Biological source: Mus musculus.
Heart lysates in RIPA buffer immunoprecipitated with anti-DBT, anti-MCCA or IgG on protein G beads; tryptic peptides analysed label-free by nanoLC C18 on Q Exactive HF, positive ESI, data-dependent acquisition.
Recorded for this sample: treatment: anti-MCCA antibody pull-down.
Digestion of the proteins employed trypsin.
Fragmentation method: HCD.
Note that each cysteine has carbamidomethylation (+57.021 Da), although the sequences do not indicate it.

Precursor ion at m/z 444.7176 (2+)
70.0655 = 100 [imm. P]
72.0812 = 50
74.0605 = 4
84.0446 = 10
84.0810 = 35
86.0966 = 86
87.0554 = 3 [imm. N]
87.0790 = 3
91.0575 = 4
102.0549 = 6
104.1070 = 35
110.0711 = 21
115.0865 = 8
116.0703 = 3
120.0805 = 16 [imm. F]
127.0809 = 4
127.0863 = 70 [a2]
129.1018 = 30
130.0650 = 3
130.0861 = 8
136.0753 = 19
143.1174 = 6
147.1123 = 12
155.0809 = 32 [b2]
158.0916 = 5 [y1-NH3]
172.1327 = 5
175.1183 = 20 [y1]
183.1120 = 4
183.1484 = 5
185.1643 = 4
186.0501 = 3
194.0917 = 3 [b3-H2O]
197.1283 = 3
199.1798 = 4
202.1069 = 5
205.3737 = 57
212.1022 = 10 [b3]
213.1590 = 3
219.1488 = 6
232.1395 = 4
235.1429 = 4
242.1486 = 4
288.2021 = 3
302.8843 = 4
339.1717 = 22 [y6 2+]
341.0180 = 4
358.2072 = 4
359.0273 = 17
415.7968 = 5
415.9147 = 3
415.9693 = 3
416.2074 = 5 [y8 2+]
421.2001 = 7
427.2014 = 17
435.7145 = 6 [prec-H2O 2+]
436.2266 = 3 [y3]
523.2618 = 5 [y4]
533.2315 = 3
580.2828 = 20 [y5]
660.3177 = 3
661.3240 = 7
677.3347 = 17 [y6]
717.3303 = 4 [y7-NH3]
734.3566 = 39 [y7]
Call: GPGPGSNFR [99%]
PTMs: none; Elemental formula: C38H57N13O12; Calculated mass: 887.4250 Da; Share of listed intensity explained: 41%; Protein match: Heterogeneous nuclear ribonucleoproteins A2/B1 (Hnrnpa2b1, O88569); Species: Mus musculus; Precursor neutral mass: 887.421 Da; Residues whose order the peaks leave open: N7-F8